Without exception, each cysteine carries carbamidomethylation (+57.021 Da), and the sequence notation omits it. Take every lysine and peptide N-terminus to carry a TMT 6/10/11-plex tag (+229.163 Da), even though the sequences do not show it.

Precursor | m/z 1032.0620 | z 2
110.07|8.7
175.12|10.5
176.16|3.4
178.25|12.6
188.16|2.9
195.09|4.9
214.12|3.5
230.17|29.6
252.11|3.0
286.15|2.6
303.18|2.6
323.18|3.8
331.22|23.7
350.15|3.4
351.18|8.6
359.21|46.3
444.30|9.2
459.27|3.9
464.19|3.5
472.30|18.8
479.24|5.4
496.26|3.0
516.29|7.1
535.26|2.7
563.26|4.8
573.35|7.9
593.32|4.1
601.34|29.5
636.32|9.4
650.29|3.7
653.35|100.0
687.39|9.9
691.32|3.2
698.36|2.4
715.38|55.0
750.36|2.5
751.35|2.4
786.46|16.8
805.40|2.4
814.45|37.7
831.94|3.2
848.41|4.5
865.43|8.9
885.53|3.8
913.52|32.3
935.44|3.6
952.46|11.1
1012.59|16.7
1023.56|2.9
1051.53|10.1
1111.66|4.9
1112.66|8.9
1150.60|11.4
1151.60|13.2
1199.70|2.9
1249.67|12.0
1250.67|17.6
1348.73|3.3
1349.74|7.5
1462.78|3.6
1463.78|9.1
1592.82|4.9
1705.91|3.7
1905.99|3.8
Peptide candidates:
- ELENVVVVSPDHGGVQR - 99%
Modified residues: only the fixed ones
Mass error: +4.1 ppm
Intensity explained: 87%
From protein: Ribose-phosphate pyrophosphokinase (prs, B8FY56)
Residues: 161-177
Precursor neutral mass: 2062.109 Da
Order not shown by the fragments: P10-D11, G14-V15
Annotated peaks: y1 = 175.12 | y2 = 303.18 | y4 = 459.27 | y5 = 516.29 | y6 = 653.35 | y8 = 865.43 | y9 = 952.46 | y10 = 1051.53 | y11 = 1150.60 | y12 = 1249.67 | y13 = 1348.73 | y14 = 1462.78 | b1 = 359.21 | b2 = 472.30 | b3 = 601.34 | b4 = 715.38 | b5 = 814.45 | b6 = 913.52 | b7 = 1012.59 | b8 = 1111.66 | y2-NH3 = 286.15 | y6-NH3 = 636.32 | y7-H2O = 750.36 | y7-NH3 = 751.35 | y8-NH3 = 848.41 | y9-NH3 = 935.44 | b4-NH3 = 698.36 | a1 = 331.22 | a2 = 444.30 | a3 = 573.35 | a4 = 687.39 | a5 = 786.46 | a6 = 885.53 | HG internal = 195.09 | NV internal = 214.12 | HGG internal = 252.11 | PDH internal = 350.15 | HGGV internal = 351.18 | PDHGG internal = 464.19 | PDHGGV internal = 563.26 | imm. H = 110.07 | intact tag = 230.17 | y11 M+1 = 1151.60 | y12 M+1 = 1250.67

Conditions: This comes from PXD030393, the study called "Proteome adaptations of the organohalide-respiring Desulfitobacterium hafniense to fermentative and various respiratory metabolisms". Organism: Desulfitobacterium hafniense DCB-2. The sample: strain: DCB-2; material: cells; extract: OFF-Gel peptide fraction; fraction: 02. Protease for the digest: trypsin. Which instrument and fragmentation? Orbitrap Fusion Lumos and HCD.